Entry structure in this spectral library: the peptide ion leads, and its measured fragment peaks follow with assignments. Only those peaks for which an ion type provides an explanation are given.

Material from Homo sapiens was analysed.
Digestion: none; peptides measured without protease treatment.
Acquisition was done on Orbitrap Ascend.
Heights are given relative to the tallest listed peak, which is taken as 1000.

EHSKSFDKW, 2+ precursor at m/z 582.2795
110.071 = 470 = H immonium
120.081 = 333 = F immonium
159.092 = 208 = W immonium
205.098 = 283 = y1
249.098 = 737 = b2-H2O
267.109 = 752 = b2
333.193 = 408 = y2
813.355 = 835 = b7-H2O
831.363 = 314 = b7
897.450 = 928 = y7
941.447 = 1000 = b8-H2O
959.462 = 704 = b8
1034.506 = 587 = y8
Confidence in the match: very high, 99%

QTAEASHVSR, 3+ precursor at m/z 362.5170
110.071 = 841 = H immonium
175.119 = 800 = y1
212.103 = 205 = b2-H2O
262.151 = 516 = y2
284.154 = 202 = y5-H2O 2+
293.159 = 512 = y5 2+
328.678 = 424 = y6 2+
393.199 = 138 = y7 2+
412.184 = 235 = b4-H2O
483.219 = 163 = b5-H2O
570.253 = 135 = b6-H2O
585.310 = 560 = y5
656.349 = 875 = y6
767.380 = 1000 = y7-H2O
856.427 = 361 = y8
Confidence in the match: very high, 99%

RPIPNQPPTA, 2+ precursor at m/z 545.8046
191.103 = 15 = y2
195.113 = 12 = int(PP)
199.108 = 11 = int(PT)
212.103 = 13 = int(PN)
254.161 = 74 = b2
270.145 = 15 = y3-H2O
278.151 = 14 = int(PPT-H2O)
288.156 = 75 = y3
296.161 = 56 = int(PPT)
339.250 = 18 = a3
340.162 = 23 = int(PNQ)
349.235 = 11 = b3-H2O
367.200 = 72 = y4-H2O
367.245 = 214 = b3
385.208 = 537 = y4
453.245 = 13 = int(IPNQ)
501.278 = 22 = b9 2+
578.342 = 116 = b5
678.405 = 275 = a6
688.391 = 11 = b6-H2O
689.374 = 50 = b6-NH3
706.401 = 1000 = b6
724.362 = 63 = y7
803.455 = 83 = b7
1090.599 = 142 = p
Confidence in the match: very high, 99%